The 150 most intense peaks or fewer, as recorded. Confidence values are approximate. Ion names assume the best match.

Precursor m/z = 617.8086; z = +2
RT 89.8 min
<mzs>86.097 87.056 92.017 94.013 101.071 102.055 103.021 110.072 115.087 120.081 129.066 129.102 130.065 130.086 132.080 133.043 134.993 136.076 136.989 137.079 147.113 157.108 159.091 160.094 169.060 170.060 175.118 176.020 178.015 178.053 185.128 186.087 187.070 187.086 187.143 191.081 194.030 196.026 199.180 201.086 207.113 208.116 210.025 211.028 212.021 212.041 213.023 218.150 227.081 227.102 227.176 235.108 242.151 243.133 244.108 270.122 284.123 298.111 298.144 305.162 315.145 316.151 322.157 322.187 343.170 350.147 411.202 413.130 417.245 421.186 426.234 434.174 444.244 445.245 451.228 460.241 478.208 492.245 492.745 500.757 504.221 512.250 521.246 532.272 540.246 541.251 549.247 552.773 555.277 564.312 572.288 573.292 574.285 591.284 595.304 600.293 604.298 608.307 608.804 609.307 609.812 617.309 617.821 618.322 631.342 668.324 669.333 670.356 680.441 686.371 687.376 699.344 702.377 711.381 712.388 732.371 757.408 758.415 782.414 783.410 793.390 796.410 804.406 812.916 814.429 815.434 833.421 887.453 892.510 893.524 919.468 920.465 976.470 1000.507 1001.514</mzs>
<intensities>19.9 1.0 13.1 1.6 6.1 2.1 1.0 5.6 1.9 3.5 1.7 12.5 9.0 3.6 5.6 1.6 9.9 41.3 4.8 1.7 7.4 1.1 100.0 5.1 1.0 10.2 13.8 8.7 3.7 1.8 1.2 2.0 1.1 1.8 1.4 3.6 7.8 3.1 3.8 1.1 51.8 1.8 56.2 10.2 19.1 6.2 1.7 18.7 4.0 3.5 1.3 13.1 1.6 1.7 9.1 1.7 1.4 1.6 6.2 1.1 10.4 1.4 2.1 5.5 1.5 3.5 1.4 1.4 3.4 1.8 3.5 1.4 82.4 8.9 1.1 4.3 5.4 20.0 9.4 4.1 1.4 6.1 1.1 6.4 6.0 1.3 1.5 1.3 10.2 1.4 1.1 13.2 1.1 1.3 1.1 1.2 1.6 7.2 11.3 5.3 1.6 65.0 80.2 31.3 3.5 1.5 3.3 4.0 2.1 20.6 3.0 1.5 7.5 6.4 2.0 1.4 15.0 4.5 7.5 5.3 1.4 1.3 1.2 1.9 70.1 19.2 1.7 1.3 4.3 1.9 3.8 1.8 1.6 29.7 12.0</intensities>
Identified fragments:
m/z 147.113: y1
m/z 218.150: y2
m/z 444.244: y4
m/z 573.292: y5
m/z 686.371: y6
m/z 757.408: y7
m/z 814.429: y8
m/z 1000.507: y9
m/z 500.757: y9^2
m/z 235.108: b2
m/z 421.186: b3
m/z 478.208: b4
m/z 549.247: b5
m/z 129.102: y1-H2O
m/z 130.086: y1-NH3
m/z 426.234: y4-H2O
m/z 555.277: y5-H2O
m/z 492.245: y9-NH3^2
m/z 207.113: a2
m/z 521.246: a5
m/z 608.804: prec-H2O^2
m/z 101.071: GA-CO internal
m/z 129.066: GA internal
m/z 185.128: AL internal
m/z 201.086: EA internal
m/z 227.102: EP internal
m/z 242.151: GAL internal
m/z 243.133: LE internal
m/z 244.108: WG internal
m/z 315.145: WGA internal
m/z 322.157: YW-CO internal
m/z 350.147: YW internal
m/z 86.097: L/I immonium
m/z 102.055: E immonium
m/z 136.076: Y immonium
m/z 159.091: W immonium
m/z 137.079: Y immonium M+1
m/z 160.094: W immonium M+1
m/z 208.116: a2 M+1
m/z 316.151: WGA internal M+1
m/z 445.245: y4 M+1
m/z 492.745: y9-NH3^2 M+1
m/z 609.307: prec-H2O^2 M+1
m/z 609.812: prec-H2O^2 M+2
m/z 687.376: y6 M+1
m/z 758.415: y7 M+1
m/z 815.434: y8 M+1
m/z 1001.514: y9 M+1
Proposed peptide: AYWGALEPEAK
Probability: 99%
Other candidates: none
Mods: none
Formula: C58H83N13O17
Calculated mass: 1233.6030 Da
Precursor mass error: -0.3 ppm
Explained intensity: 56%
Backbone bonds with an ion: 8 of 10
Taxon: Pseudomonas aeruginosa
Neutral mass: 1233.603 Da

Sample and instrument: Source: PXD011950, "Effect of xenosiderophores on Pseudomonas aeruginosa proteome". Organism(s): Pseudomonas aeruginosa PAO1. The sample: strain: PAO1; material: cell lysate; medium: iron-starvation medium. The peptides come from proteins digested with trypsin. Data were collected on Q Exactive.